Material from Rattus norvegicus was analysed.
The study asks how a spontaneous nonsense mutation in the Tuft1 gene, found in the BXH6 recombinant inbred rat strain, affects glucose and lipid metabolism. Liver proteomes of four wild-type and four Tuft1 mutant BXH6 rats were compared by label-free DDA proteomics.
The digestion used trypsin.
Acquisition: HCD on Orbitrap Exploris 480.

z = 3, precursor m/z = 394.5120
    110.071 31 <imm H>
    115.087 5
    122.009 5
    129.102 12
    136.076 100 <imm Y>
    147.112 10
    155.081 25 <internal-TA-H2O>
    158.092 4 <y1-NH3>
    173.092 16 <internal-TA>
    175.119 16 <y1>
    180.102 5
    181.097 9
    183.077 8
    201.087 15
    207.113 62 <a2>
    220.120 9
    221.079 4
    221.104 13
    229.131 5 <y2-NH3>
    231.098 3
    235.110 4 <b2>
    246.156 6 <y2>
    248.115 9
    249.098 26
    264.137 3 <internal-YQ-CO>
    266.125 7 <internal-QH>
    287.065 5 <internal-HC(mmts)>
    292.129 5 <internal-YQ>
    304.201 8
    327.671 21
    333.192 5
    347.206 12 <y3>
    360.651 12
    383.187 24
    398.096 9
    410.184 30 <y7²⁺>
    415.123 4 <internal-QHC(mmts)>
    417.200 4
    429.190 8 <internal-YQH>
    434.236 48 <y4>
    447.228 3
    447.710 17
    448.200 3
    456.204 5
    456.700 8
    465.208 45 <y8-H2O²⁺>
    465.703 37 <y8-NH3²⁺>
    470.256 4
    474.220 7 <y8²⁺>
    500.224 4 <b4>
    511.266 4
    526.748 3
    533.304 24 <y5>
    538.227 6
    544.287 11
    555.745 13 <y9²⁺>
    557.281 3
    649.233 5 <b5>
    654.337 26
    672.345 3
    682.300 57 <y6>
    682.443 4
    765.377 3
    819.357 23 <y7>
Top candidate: AYQHC(mmts)VSTAR
Confidence: secure, 99%
Molecular formula: C48H76N16O15S2 | Error: +2.0 ppm | Matched intensity: 66% | Cleavages seen: 9 of 9 | Observed mass: 1180.514 Da | Stretches of unproven order: none